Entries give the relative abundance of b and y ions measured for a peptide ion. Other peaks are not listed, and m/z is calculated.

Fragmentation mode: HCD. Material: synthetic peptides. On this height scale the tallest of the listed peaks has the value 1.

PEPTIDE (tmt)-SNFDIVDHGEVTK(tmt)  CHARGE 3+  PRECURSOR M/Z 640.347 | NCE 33
> 317.202 0.040 b1,
> 376.276 0.280 y1,
> 431.245 0.070 b2,
> 450.261 0.420 y6(2+),
> 477.323 0.570 y2,
> 507.775 0.130 y7(2+),
> 557.309 0.040 y8(2+),
> 576.392 0.450 y3,
> 578.314 0.080 b3,
> 579.293 0.230 b8(2+),
> 607.804 0.260 b9(2+),
> 613.851 0.090 y9(2+),
> 672.325 0.380 b10(2+),
> 693.341 0.850 b4,
> 705.434 0.310 y4,
> 721.859 0.090 b11(2+),
> 762.456 1.000 y5,
> 806.425 0.460 b5,
> 899.515 0.110 y6,
> 905.493 0.220 b6,
> 1014.542 0.120 y7,
> 1020.520 0.790 b7,
> 1113.610 0.020 y8

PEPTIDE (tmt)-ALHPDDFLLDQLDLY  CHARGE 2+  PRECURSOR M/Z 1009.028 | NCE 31
> 182.081 0.040 y1,
> 295.165 0.090 y2,
> 301.207 0.060 b1,
> 414.291 0.200 b2,
> 513.266 1.000 b7(2+),
> 523.276 0.010 y4,
> 551.350 0.660 b3,
> 569.808 0.990 b8(2+),
> 626.350 0.310 b9(2+),
> 651.335 0.010 y5,
> 683.864 0.710 b10(2+),
> 747.893 0.390 b11(2+),
> 763.430 0.050 b5,
> 804.435 0.080 b12(2+),
> 861.949 0.490 b13(2+),
> 878.457 0.080 b6,
> 879.446 0.020 y7,
> 918.491 0.020 b14(2+),
> 1025.525 0.050 b7,
> 1138.609 0.060 b8,
> 1139.598 0.020 y9,
> 1251.693 0.020 b9

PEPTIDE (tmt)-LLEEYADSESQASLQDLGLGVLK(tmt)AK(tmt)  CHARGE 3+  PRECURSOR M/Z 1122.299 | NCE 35
> 343.254 0.330 b1,
> 376.276 0.310 y1,
> 402.789 0.070 y3(2+),
> 447.313 0.330 y2,
> 456.338 0.270 b2,
> 459.331 0.140 y4(2+),
> 508.865 0.080 y5(2+),
> 537.376 0.330 y6(2+),
> 585.381 0.360 b3,
> 593.918 0.180 y7(2+),
> 622.429 0.440 y8(2+),
> 678.971 0.790 y9(2+),
> 714.424 0.590 b4,
> 736.484 0.160 y10(2+),
> 800.514 0.210 y11(2+),
> 804.571 0.350 y3,
> 857.056 0.160 y12(2+),
> 877.487 0.550 b5,
> 900.572 0.180 y13(2+),
> 917.655 0.530 y4,
> 936.090 0.160 y14(2+),
> 948.524 0.500 b6,
> 1000.119 0.060 y15(2+),
> 1016.723 0.150 y5,
> 1043.635 0.160 y16(2+),
> 1063.551 1.000 b7,
> 1073.745 0.820 y6,
> 1108.157 0.040 y17(2+),
> 1150.583 0.290 b8,
> 1151.673 0.260 y18(2+),
> 1186.829 0.210 y7,
> 1209.186 0.070 y19(2+),
> 1243.850 0.810 y8,
> 1279.625 0.550 b9,
> 1326.236 0.060 y21(2+),
> 1356.934 0.280 y9,
> 1366.658 0.280 b10,
> 1390.758 0.050 y22(2+),
> 1459.792 0.060 b23(2+),
> 1471.961 0.300 y10,
> 1494.716 0.190 b11,
> 1495.310 0.020 b24(2+),
> 1565.753 0.200 b12,
> 1600.020 0.180 y11,
> 1652.785 0.100 b13,
> 1713.104 0.050 y12,
> 1765.869 0.040 b14,
> 1800.136 0.060 y13,
> 1871.173 0.020 y14,
> 1893.928 0.020 b15

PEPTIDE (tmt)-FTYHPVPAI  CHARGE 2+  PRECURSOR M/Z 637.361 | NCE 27
> 203.139 0.030 y2,
> 300.192 1.000 y3,
> 389.708 0.280 b4(2+),
> 399.260 0.010 y4,
> 438.234 0.130 b5(2+),
> 478.286 0.020 b2,
> 487.768 0.810 b6(2+),
> 496.313 0.070 y5,
> 536.295 0.010 b7(2+),
> 571.813 0.110 b8(2+),
> 641.350 0.090 b3,
> 778.409 0.330 b4,
> 875.461 0.040 b5,
> 974.530 0.540 b6

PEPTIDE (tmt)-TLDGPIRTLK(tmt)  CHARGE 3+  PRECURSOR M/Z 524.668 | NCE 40
> 331.218 0.100 b1,
> 373.758 0.020 y4(2+),
> 376.276 0.180 y1,
> 444.302 0.070 b2,
> 478.826 0.020 y6(2+),
> 489.360 0.130 y2,
> 491.798 0.040 b7(2+),
> 507.337 1.000 y7(2+),
> 542.322 0.020 b8(2+),
> 559.329 0.580 b3,
> 564.851 0.020 y8(2+),
> 590.407 0.210 y3,
> 598.864 0.010 b9(2+),
> 616.350 0.350 b4,
> 621.393 0.030 y9(2+),
> 713.403 0.020 b5,
> 826.487 0.030 b6

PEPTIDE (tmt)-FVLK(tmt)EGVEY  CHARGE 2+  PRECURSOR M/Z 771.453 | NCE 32
> 182.081 0.010 y1,
> 311.124 0.010 y2,
> 377.239 0.300 b1,
> 473.828 0.220 b4(2+),
> 476.307 0.270 b2,
> 538.349 0.460 b5(2+),
> 566.860 0.450 b6(2+),
> 589.391 0.160 b3,
> 616.394 0.680 b7(2+),
> 680.916 1.000 b8(2+),
> 946.649 0.020 b4,
> 953.514 0.110 y6,
> 1066.598 0.140 y7,
> 1075.692 0.040 b5,
> 1132.713 0.020 b6,
> 1165.667 0.150 y8,
> 1231.781 0.010 b7

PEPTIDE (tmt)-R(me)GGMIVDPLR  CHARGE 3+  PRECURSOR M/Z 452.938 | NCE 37
> 175.119 0.460 y1,
> 193.132 0.020 y3(2+),
> 257.669 0.030 b3(2+),
> 288.203 0.030 y2,
> 323.189 0.110 b4(2+),
> 379.731 0.220 b5(2+),
> 385.256 1.000 y3,
> 429.265 0.130 b6(2+),
> 486.779 0.900 b7(2+),
> 500.283 0.050 y4,
> 535.305 0.040 b8(2+),
> 599.351 0.080 y5,
> 645.370 0.110 b4,
> 758.454 0.110 b5,
> 957.519 0.020 y9,
> 972.550 0.050 b7

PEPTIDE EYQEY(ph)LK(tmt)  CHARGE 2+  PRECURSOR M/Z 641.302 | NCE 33
> 293.113 0.040 b2,
> 376.276 1.000 y1,
> 421.172 0.060 b3,
> 431.220 0.040 y4(2+),
> 489.360 0.720 y2,
> 495.249 0.080 y5(2+),
> 576.781 0.040 y6(2+),
> 732.389 0.460 y3,
> 861.432 0.260 y4

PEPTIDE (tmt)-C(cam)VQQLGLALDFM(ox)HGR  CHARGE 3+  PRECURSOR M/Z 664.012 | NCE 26
> 175.119 0.050 y1,
> 232.140 0.150 y2,
> 332.155 0.200 y5(2+),
> 369.199 0.163 y3,
> 389.669 0.125 y6(2+),
> 390.201 0.038 b1,
> 446.211 0.288 y7(2+),
> 481.729 0.338 y8(2+),
> 489.269 0.237 b2,
> 516.235 0.100 y4,
> 538.271 0.188 y9(2+),
> 566.782 0.237 y10(2+),
> 617.328 0.438 b3,
> 623.324 0.088 y11(2+),
> 663.303 0.300 y5,
> 687.353 0.025 y12(2+),
> 745.386 0.875 b4,
> 778.330 0.687 y6,
> 858.471 0.288 b5,
> 879.947 0.038 b13(2+),
> 891.414 0.675 y7,
> 908.458 0.025 b14(2+),
> 915.492 1.000 b6,
> 962.451 0.662 y8,
> 1028.576 0.200 b7,
> 1075.535 0.138 y9,
> 1099.613 0.188 b8,
> 1132.557 0.450 y10,
> 1212.697 0.038 b9,
> 1245.641 0.062 y11,
> 1327.724 0.062 b10

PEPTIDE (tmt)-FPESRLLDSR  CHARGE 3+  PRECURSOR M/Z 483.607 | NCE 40
> 175.119 0.160 y1,
> 262.151 1.000 y2,
> 377.178 0.050 y3,
> 377.239 0.330 b1,
> 423.743 0.160 y7(2+),
> 474.291 0.020 b2,
> 480.279 0.020 b6(2+),
> 490.262 0.060 y4,
> 536.791 0.030 y9(2+),
> 594.335 0.130 b8(2+),
> 603.334 0.210 b3,
> 637.851 0.010 b9(2+),
> 690.366 0.040 b4

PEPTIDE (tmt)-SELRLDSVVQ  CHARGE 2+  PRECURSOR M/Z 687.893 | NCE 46
> 147.076 0.480 y1,
> 246.145 0.100 y2,
> 317.202 0.230 b1,
> 446.245 0.630 b2,
> 472.274 1.000 b6(2+),
> 515.790 0.190 b7(2+),
> 559.329 0.390 b3,
> 715.430 0.080 b4,
> 929.541 0.130 y8,
> 943.541 0.270 b6,
> 1030.573 0.130 b7